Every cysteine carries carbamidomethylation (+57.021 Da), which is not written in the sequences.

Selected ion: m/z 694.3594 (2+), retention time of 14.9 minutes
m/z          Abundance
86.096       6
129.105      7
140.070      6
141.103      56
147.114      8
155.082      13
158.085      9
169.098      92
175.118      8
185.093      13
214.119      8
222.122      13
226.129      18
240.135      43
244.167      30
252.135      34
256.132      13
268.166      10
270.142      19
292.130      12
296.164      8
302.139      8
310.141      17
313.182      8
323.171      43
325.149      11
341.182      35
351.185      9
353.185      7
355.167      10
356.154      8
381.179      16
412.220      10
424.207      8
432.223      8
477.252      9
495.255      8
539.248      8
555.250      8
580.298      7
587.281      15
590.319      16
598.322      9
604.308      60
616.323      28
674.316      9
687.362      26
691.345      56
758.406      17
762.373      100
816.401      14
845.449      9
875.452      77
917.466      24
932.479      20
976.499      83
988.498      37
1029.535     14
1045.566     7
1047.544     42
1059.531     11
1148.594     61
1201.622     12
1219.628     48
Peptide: APATATLASPGSTSR [firm]
Modifications: none
Chemical formula: C57H98N18O22
Precursor mass error: -4.4 ppm
Explained intensity: 64%
Precursor neutral mass: 1386.704 Da
Residues whose order the peaks leave open: A1-P2, P10-S14
Peak identities: immonium L/I at 86.096 | a2+ at 141.103 | int. PG at 155.082 | b2+ at 169.098 | y1+ at 175.118 | int. SP at 185.093 | b3-H2O+ at 222.122 | b3+ at 240.135 | int. ASP at 256.132 | b4-H2O+ at 323.171 | b4+ at 341.182 | b5+ at 412.220 | y4-H2O+ at 432.223 | b6-H2O+ at 495.255 | y6-NH3+ at 587.281 | y6+ at 604.308 | y7-NH3+ at 674.316 | y7+ at 691.345 | y8+ at 762.373 | y9+ at 875.452 | y10+ at 976.499 | y11-H2O+ at 1029.535 | y11+ at 1047.544 | y12+ at 1148.594 | y13-H2O+ at 1201.622 | y13+ at 1219.628

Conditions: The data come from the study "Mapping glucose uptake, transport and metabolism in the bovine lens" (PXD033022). The sample derives from Bos taurus. Peptides were generated by digestion with trypsin. Note that the instrument was TripleTOF 5600.